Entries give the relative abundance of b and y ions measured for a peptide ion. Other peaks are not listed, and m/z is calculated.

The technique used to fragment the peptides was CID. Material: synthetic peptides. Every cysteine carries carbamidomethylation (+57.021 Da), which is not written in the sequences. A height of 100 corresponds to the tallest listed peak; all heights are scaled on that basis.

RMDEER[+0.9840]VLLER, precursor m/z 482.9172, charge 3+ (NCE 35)
175.119;20% y1
209.126;3% y3^2+
265.668;13% y4^2+
288.149;1% b2
304.162;11% y2
315.203;4% y5^2+
331.134;2% b5^2+
393.745;14% y6^2+
403.176;2% b3
409.677;3% b6^2+
417.246;71% y3
458.267;38% y7^2+
459.211;16% b7^2+
515.753;20% b8^2+
522.788;59% y8^2+
530.330;53% y4
532.218;2% b4
572.295;12% b9^2+
580.301;100% y9^2+
629.398;11% y5
636.816;16% b10^2+
645.822;80% y10^2+

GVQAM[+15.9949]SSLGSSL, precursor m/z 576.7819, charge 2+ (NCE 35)
219.134;14% y2
285.156;11% b3
306.166;3% y3
356.193;10% b4
363.187;15% y4
476.271;31% y5
503.228;100% b5
563.304;31% y6
590.260;14% b6
650.336;93% y7
677.292;8% b7
790.376;32% b8
797.371;18% y8
847.398;8% b9
868.408;25% y9
934.430;25% b10
996.467;1% y10
1021.462;11% b11

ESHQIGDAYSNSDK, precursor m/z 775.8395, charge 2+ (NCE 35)
354.141;2% b3
463.215;1% y4
482.199;6% b4
550.247;6% y5
595.283;10% b5
652.305;1% b6
667.802;40% y12^2+
711.318;8% y13^2+
713.310;5% y6
767.332;100% b7
784.347;10% y7
838.369;2% b8
899.374;4% y8
956.396;37% y9
1001.432;3% b9
1069.480;23% y10
1197.538;7% y11
1404.566;2% b13

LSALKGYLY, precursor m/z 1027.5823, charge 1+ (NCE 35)
385.245;7% b4
513.340;8% b5
570.361;10% b6
643.345;19% y5
733.424;48% b7
756.429;8% y6
827.466;6% y7
846.508;100% b8
914.498;1% y8

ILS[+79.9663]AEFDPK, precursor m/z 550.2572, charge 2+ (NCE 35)
227.175;25% b2
244.166;100% y2
253.634;2% y4^2+
318.155;2% y5^2+
353.674;4% y6^2+
359.193;9% y3
394.174;14% b3
437.173;13% y7^2+
465.211;26% b4
506.261;37% y4
594.253;10% b5
635.304;16% y5
706.341;14% y6
741.322;10% b6
856.349;81% b7
873.339;62% y7
953.402;15% b8
986.423;7% y8

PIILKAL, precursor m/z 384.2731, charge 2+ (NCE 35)
132.102;4% y1
203.139;6% y2
211.144;41% b2
318.726;8% b6^2+
324.228;11% b3
331.234;7% y3
335.747;2% y6^2+
437.312;5% b4
444.318;17% y4
557.402;100% y5
565.407;6% b5
636.444;3% b6
670.486;10% y6

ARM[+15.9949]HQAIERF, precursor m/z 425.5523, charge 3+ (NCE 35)
166.086;7% y1
256.624;17% b4^2+
282.661;10% y4^2+
320.653;100% b5^2+
322.187;20% y2
356.171;67% b6^2+
382.208;13% y6^2+
412.713;10% b7^2+
451.230;47% y3
477.235;7% b8^2+
512.240;93% b4
524.256;7% y8^2+
555.285;23% b9^2+
564.314;100% y4
635.351;90% y5
763.410;10% y6